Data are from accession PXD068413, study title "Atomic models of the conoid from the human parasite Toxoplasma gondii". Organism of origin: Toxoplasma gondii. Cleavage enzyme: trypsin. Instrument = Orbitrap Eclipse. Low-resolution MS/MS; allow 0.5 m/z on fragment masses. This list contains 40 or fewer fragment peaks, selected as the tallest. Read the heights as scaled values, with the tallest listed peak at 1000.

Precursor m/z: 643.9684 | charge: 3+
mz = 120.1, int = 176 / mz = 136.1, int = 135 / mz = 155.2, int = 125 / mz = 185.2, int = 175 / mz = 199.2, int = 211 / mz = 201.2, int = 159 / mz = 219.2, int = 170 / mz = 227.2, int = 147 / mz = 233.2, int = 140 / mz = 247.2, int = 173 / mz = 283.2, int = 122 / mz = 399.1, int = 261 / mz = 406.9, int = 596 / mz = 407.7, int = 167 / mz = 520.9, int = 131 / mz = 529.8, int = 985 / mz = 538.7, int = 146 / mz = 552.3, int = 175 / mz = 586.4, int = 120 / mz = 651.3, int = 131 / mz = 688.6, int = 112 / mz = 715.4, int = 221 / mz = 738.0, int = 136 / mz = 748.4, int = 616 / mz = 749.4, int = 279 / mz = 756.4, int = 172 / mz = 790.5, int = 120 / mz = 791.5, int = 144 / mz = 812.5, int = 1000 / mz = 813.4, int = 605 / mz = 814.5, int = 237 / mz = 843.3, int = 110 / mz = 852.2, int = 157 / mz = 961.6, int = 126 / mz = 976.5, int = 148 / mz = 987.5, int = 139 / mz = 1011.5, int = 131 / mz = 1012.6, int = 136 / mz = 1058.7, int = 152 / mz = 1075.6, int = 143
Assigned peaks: 552.3: y4; 715.4: y5 +Y; 812.5: y6 +P; 406.9: y6^2; 1012.6: y8 +SL; 756.4: y13^2; 247.2: b2 +VF; 987.5: b10-H2O; 219.2: a2; 120.1: imm. F; 136.1: imm. Y; 813.4: y6 iso1
ID: VFATPEGDTSLPYTM[+15.9949]ER - high
PTMs: oxidation on M15
Molecular formula: C84H128N20O30S
Calculated monoisotopic mass: 1928.8826 Da
Bond coverage: 6 of 16
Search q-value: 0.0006
Source protein: Rhoptry kinase family protein ROP11 (Incomplete catalytic triad) (ROP11, S8G6C2)
Organism: Toxoplasma gondii
Order not fixed by the main ion series: V1-F2, A3-T4, P5-T9, S10-L11, T14-R17